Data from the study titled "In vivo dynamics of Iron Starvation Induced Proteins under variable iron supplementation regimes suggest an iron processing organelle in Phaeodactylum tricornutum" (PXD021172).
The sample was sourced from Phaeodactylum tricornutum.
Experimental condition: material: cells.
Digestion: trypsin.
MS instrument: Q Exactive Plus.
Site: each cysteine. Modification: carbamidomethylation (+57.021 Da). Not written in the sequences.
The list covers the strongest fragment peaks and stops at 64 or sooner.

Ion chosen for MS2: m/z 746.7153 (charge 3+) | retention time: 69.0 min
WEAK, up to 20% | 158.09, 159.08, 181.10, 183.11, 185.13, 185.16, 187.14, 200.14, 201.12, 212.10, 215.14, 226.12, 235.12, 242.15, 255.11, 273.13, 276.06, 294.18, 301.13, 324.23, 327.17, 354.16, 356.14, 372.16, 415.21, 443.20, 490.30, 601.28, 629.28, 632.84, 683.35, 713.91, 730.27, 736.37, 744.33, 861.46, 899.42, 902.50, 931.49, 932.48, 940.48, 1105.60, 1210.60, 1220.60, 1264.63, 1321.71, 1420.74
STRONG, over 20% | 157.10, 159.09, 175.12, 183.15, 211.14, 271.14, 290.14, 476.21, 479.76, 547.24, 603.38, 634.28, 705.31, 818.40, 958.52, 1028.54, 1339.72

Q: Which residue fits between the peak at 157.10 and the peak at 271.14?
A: A difference of 114.04 is observed; it matches asparagine (N), residue mass 114.04.

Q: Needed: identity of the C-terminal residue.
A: R, that is, arginine.

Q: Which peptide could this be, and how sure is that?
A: GVNWASFHPTLPLLASAADDR (prob. 99%)

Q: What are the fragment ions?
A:
175.12	y1
290.14	y2
476.21	y4
547.24	y5
634.28	y6
705.31	y7
818.40	y8
1028.54	y10
1339.72	y13
157.10	b2
271.14	b3
899.42	b8
1210.60	b11
1420.74	b13
158.09	y1-NH3
1321.71	y13-H2O
159.08	AS internal
183.15	LP-CO internal
185.13	LA internal
187.14	TL-CO internal
211.14	LP internal
215.14	TL internal
235.12	HP internal
273.13	NW-CO internal
301.13	NW internal
324.23	LPL internal
372.16	NWA internal
443.20	ASFH internal
159.09	imm. W

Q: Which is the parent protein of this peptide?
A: Coatomer subunit alpha (PHATRDRAFT_21929, B7G4Z7), residues 216 to 236.

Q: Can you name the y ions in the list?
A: y1, y2, y4, y5, y6, y7, y8, y10 and y13.